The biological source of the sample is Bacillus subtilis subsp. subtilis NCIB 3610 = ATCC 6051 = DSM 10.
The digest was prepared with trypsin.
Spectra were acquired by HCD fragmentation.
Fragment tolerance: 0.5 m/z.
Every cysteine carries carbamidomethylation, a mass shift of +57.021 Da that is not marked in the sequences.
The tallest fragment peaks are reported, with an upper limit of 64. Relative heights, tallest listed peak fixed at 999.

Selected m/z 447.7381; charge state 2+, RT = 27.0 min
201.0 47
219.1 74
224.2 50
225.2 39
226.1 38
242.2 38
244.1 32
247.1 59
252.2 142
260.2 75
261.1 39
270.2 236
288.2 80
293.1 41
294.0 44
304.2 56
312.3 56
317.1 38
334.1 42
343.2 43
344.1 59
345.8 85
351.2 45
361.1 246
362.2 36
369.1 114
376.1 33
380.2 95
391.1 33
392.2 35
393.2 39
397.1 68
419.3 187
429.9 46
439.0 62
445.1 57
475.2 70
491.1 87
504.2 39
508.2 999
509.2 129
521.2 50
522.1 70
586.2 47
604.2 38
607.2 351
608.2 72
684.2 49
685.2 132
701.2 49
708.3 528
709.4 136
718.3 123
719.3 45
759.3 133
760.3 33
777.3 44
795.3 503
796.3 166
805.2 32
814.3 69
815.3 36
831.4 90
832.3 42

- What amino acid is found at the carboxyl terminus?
  R, that is, arginine.

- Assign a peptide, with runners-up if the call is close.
  1) VSTVFGER	99%

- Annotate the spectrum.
  270.2: b3-H2O
288.2: b3
343.2: y3-H2O
344.1: y3-NH3
345.8: y6-H2O(2+)
361.1: y3
362.2: y3 iso1
369.1: b4-H2O
491.1: y4-NH3
508.2: y4
509.2: y4 iso1
607.2: y5
608.2: y5 iso1
708.3: y6
709.4: y6 iso1
777.3: y7-H2O
795.3: y7
796.3: y7 iso1

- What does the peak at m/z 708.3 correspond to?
  The peak at m/z 708.3 is y6: the last 6 residues (TVFGER), charge 1+.